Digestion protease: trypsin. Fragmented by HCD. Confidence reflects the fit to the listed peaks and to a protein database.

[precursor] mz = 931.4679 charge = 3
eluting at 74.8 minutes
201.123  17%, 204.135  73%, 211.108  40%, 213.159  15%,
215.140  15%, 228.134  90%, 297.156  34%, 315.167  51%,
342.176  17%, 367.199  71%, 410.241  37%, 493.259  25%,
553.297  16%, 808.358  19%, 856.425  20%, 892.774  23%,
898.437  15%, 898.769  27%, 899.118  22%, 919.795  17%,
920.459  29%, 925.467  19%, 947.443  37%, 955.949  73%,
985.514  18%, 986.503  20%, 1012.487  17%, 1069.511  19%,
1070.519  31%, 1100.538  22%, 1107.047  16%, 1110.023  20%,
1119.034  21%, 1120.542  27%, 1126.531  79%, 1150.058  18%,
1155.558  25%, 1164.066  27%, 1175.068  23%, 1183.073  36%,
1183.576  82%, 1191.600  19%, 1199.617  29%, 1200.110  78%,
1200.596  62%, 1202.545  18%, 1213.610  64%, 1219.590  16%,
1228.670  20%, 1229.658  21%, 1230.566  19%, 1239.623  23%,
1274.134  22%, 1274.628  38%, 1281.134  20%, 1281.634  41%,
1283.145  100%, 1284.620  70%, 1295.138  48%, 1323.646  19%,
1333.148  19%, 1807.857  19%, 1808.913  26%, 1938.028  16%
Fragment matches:
ion	m/z
y2 +GK	204.14
y3 +Y	367.20
y5 +SV	553.30
y8 +RFE	985.51
y8^2+	493.26
y9 +D	1100.54
y10 +I	1213.61
y16^2+	955.95
y17^2+ +I	1012.49
y18^2+ +N	1069.51
y19^2+ +N	1126.53
y20^2+ +L	1183.07
y21^2+ +L	1239.62
y22^2+ +S	1283.15
b2 +VQ	228.13
b3 +S	315.17
b16	1807.86
b19^2+ +RFE	1120.54
b20^2+ +S	1164.07
b22^2+ +VY	1295.14
b23^2+ +G	1323.65
y16-17^2+	947.44
y22-18^2+	1274.13
y22-17^2+	1274.63
b2-17	211.11
b3-18	297.16
b4-18	410.24
b20-17^2+	1155.56
precursor-18^3+	925.47
int SL	201.12
int LNN	342.18
y20^2+ M+1	1183.58
ID: VQSLLNNIPFSSQEIDRFESVYGK with a sodium ion in place of a proton (+21.982 Da); the site is not settled [90%]
Observed mass: 2791.382 Da